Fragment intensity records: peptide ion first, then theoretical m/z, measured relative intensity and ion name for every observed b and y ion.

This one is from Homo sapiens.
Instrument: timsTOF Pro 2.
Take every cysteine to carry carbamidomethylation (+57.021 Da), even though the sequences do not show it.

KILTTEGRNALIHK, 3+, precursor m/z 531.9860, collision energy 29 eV
284.172 -> 0.35 = y2
355.270 -> 0.25 = b3
397.256 -> 0.54 = y3
454.775 -> 0.70 = y8(2+)
519.296 -> 0.49 = y9(2+)
542.809 -> 0.38 = b10(2+)
569.820 -> 0.09 = y10(2+)
581.377 -> 0.19 = y5
599.351 -> 1.00 = b11(2+)
620.344 -> 0.36 = y11(2+)
676.886 -> 0.44 = y12(2+)
686.408 -> 0.10 = b6
733.428 -> 0.21 = y13(2+)
851.521 -> 0.09 = y7
1138.633 -> 0.09 = y10
1239.680 -> 0.17 = y11

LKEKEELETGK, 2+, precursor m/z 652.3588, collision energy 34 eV
371.229 -> 1.00 = b3
547.309 -> 0.97 = y5
628.366 -> 0.71 = b5
676.351 -> 0.48 = y6
757.409 -> 0.60 = b6
805.394 -> 0.60 = y7
870.493 -> 0.62 = b7
999.536 -> 0.16 = b8

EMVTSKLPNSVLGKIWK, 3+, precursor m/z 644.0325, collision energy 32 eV
261.090 -> 0.76 = b2
333.192 -> 0.43 = y2
372.742 -> 0.59 = y6(2+)
461.206 -> 0.19 = b4
571.340 -> 0.44 = y10(2+)
574.371 -> 0.78 = y4
627.882 -> 0.44 = y11(2+)
631.393 -> 0.72 = y5
744.477 -> 1.00 = y6
785.969 -> 0.41 = y14(2+)
789.417 -> 0.20 = b7
843.545 -> 0.81 = y7
930.577 -> 0.19 = y8
1044.620 -> 0.44 = y9
1141.673 -> 0.46 = y10
1254.757 -> 0.43 = y11

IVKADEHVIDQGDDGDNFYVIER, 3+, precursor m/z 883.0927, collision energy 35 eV
412.292 -> 0.13 = b4
417.246 -> 0.24 = y3
560.803 -> 0.63 = b10(2+)
624.833 -> 0.86 = b11(2+)
653.344 -> 1.00 = b12(2+)
656.361 -> 0.27 = b6
710.857 -> 0.32 = b13(2+)
793.420 -> 0.31 = b7
796.881 -> 0.13 = b15(2+)
826.446 -> 0.26 = y6
854.395 -> 0.12 = b16(2+)
878.395 -> 0.13 = y15(2+)
1005.573 -> 0.13 = b9
1055.516 -> 0.57 = y8
1116.016 -> 0.26 = b20(2+)
1267.593 -> 0.12 = y22(2+)
1342.591 -> 0.31 = y11
1642.698 -> 0.31 = y14

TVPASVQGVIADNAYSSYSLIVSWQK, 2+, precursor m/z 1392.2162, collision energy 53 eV
647.351 -> 0.38 = y5
683.372 -> 1.00 = b7
740.394 -> 0.18 = b8
1297.679 -> 0.52 = y11
1323.690 -> 0.16 = b14

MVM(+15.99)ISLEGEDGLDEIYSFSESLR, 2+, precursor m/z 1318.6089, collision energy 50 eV
378.152 -> 1.00 = b3
491.236 -> 0.38 = b4
578.268 -> 0.16 = b5
591.310 -> 0.56 = y5
691.352 -> 0.39 = b6
738.378 -> 0.39 = y6
825.410 -> 0.95 = y7
988.473 -> 0.64 = y8
1101.557 -> 0.17 = y9
1121.485 -> 0.34 = b10
1230.600 -> 0.41 = y10
1291.591 -> 0.16 = b12
1630.760 -> 0.42 = y14

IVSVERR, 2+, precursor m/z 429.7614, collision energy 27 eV
300.192 -> 0.86 = b3
331.220 -> 0.35 = y2
460.263 -> 0.77 = y3
559.331 -> 0.59 = y4
646.363 -> 0.65 = y5
745.432 -> 1.00 = y6